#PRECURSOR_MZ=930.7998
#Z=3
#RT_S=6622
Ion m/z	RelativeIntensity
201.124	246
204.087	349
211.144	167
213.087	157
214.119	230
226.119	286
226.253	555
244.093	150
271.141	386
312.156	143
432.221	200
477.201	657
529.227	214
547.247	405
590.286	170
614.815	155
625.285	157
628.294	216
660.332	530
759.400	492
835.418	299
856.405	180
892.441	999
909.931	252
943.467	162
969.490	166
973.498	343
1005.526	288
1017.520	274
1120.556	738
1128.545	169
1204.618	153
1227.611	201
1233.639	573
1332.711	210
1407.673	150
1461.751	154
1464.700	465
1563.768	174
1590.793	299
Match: TVW[Trp->Kynurenin]GNPANVANVVGGETFDVVLDNNGK
Match probability: 0.35
Fragment annotation: {"432.221": "y4", "547.247": "y5", "660.332": "y6", "759.400": "y7", "973.498": "y9", "1120.556": "y10", "1407.673": "y13", "1464.700": "y14", "1563.768": "y15", "201.124": "b2", "943.467": "b9", "1128.545": "b11", "1227.611": "b12", "214.119": "internal-VGG", "244.093": "internal-GGE"}

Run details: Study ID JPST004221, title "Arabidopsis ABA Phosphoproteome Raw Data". Origin (species): Arabidopsis thaliana. Conditions of this sample: strain: Col-0; genotype: wild type; material: shoot; treatment: abscisic acid (ABA); dose: 50 µM; time: 90 min; extract: phosphopeptide enrichment (HAMMOC). Protease for the digest: trypsin. Recorded with HCD fragmentation (instrument: Q Exactive).